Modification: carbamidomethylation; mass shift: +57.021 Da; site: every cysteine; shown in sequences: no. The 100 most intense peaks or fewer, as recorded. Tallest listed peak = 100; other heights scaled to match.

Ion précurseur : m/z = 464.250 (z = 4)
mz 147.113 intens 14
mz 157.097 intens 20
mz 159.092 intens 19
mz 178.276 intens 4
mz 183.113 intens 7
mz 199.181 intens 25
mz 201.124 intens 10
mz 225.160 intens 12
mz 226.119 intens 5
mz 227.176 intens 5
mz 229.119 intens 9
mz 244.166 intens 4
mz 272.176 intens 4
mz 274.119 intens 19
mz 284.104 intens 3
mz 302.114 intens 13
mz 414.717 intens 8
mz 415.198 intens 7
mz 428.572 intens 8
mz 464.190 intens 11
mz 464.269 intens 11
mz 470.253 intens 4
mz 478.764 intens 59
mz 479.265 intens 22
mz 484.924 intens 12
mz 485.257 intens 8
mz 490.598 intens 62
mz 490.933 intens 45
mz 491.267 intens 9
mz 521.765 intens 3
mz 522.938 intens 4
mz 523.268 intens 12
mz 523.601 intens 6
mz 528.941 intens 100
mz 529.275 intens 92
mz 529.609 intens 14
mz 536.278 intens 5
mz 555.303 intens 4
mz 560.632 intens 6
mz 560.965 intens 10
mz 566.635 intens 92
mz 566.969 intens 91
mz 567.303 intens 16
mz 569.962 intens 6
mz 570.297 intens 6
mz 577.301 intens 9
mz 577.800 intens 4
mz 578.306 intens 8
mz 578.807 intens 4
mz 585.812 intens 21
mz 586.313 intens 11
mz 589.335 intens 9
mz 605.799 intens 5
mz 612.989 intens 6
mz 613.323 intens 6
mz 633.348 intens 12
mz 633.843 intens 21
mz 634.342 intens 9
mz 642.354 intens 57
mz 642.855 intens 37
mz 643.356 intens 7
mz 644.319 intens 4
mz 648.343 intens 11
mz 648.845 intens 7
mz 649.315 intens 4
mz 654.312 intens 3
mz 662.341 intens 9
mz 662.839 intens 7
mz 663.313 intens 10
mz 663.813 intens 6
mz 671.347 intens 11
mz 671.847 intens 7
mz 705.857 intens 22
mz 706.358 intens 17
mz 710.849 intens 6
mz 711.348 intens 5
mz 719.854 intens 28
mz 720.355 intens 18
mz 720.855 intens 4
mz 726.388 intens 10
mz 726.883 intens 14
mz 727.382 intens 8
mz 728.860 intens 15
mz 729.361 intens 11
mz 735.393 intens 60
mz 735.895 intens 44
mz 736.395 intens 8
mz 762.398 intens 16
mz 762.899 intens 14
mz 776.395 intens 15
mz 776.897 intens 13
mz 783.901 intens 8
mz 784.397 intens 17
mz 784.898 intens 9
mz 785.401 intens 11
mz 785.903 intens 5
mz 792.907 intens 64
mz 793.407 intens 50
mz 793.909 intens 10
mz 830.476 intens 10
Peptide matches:
* (carb)-LLDWLVDRRHCSLK | good
Monoisotopic mass: 1852.9730 Da; Explained intensity: 73%; Bonds covered: 9 of 13; Protein: CDK5 regulatory subunit-associated protein 3 (CDK5RAP3, Q96JB5); Protein's organism: Homo sapiens; Order not shown by the fragments: H10-L13
Explained peaks: 147.11 = y1, 157.10 = b1, 159.09 = immonium W, 183.11 = internal SL-H2O, 201.12 = internal SL, 229.12 = internal LD, 274.12 = internal DW-CO, 302.11 = internal DW, 415.20 = internal LDW, 428.57 = y10+++, 470.25 = y7-NH3++, 478.76 = y7++, 479.27 = y7++ 13C, 490.60 = y11+++, 490.93 = y11+++ 13C, 491.27 = y11+++ 13C2, 528.94 = y12+++, 529.28 = y12+++ 13C, 529.61 = y12+++ 13C2, 536.28 = y8++, 566.64 = y13+++, 566.97 = y13+++ 13C, 567.30 = y13+++ 13C2, 569.96 = b13+++, 570.30 = b13+++ 13C, 577.30 = y9-NH3++, 577.80 = y9-NH3++ 13C, 585.81 = y9++, 586.31 = y9++ 13C, 633.35 = y10-H2O++, 633.84 = y10-NH3++, 634.34 = y10-NH3++ 13C, 642.35 = y10++, 642.86 = y10++ 13C, 643.36 = y10++ 13C2, 644.32 = y5, 726.39 = y11-H2O++, 726.88 = y11-NH3++, 727.38 = y11-NH3++ 13C, 735.39 = y11++, 735.90 = y11++ 13C, 736.40 = y11++ 13C2, 783.90 = y12-H2O++, 784.40 = y12-NH3++, 784.90 = y12-NH3++ 13C, 785.40 = y12-NH3++ 13C2, 785.90 = y12-NH3++ 13C3, 792.91 = y12++, 793.41 = y12++ 13C, 793.91 = y12++ 13C2

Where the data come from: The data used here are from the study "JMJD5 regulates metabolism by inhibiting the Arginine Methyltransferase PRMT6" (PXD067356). Species in the dataset: Homo sapiens and Mus musculus. The sample: genotype: JMJD5 catalytically dead mutant. Cleaved with trypsin. Precursors were fragmented using HCD; instrument: Orbitrap Fusion Lumos.